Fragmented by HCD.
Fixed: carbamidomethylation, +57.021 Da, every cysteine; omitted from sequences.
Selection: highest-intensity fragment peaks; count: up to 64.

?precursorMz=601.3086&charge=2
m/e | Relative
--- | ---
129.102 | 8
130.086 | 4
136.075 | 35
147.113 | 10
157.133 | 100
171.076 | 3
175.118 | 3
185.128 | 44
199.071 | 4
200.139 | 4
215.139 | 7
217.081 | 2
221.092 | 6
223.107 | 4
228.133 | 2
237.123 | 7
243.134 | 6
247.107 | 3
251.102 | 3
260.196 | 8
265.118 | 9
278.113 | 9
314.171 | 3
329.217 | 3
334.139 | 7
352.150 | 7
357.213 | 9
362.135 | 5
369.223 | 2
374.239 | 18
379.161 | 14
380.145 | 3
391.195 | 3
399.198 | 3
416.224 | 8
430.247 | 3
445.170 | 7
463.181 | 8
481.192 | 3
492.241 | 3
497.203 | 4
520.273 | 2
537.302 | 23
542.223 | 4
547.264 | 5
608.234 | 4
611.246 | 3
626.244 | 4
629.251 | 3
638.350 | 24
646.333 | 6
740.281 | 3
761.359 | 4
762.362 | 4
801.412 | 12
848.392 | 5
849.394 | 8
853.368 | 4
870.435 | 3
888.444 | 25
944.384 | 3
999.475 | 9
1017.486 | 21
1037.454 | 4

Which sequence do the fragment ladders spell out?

The precursor's neutral mass is 1200.603 Da, given m/z 601.3086 and charge 2+.

y series, read from the C-terminus, beginning at water plus a proton (19.018):
y1 147.113: +128.095 = K
y2 260.196: +113.083 = L/I
y3 374.239: +114.043 = N
y4 537.302: +163.063 = Y
y5 638.350: +101.048 = T
y6 801.412: +163.062 = Y
y7 888.444: +87.032 = S
y8 1017.486: +129.042 = E
MH+ - last y ion: 184.12 = possibly A + L/I

We read the b series from the N-terminus, starting from a proton (1.007):
b2 185.128: +184.121 = possibly A + L/I
b3 314.171: +129.043 = E

Together the steps give <gap 184.121>ESYTYNLK, with each open stretch written as its mass. Any L could be I.

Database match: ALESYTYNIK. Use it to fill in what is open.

184.121 = AL (calculated 184.121)
Whole peptide: calculated 1200.603 Da, measured 1200.603.

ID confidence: very strong, 99%
Peak annotations: 147.11 is y1 +K; 260.20 is y2 +I; 374.24 is y3 +N; 537.30 is y4 +Y; 638.35 is y5 +T; 801.41 is y6 +Y; 888.44 is y7 +S; 1017.49 is y8 +E; 185.13 is b2 +AL; 314.17 is b3 +E; 129.10 is y1-H2O; 130.09 is y1-NH3; 357.21 is y3-NH3; 520.27 is y4-NH3; 870.44 is y7-H2O; 999.48 is y8-H2O; 157.13 is a2; 199.07 is int ES-H2O; 200.14 is int NI-CO; 215.14 is int LE-CO; 217.08 is int ES; 223.11 is int SY-CO; 228.13 is int NI; 237.12 is int YT-CO; 243.13 is int LE; 247.11 is int YT-H2O; 251.10 is int SY; 265.12 is int YT; 278.11 is int YN; 334.14 is int SYT-H2O; 352.15 is int SYT; 362.14 is int ESY-H2O; 379.16 is int TYN; 380.15 is int ESY; 391.20 is int YNI; 481.19 is int ESYT; 492.24 is int TYNI; 542.22 is int YTYN; 136.08 is immonium Y
Likely interfering peptide: YGMSDVMPSGR (2+, m/z 600.26): 175.12 is y1; 221.09 is b2; 416.22 is y4; 547.26 is y5; 646.33 is y6; 761.36 is y7; 848.39 is y8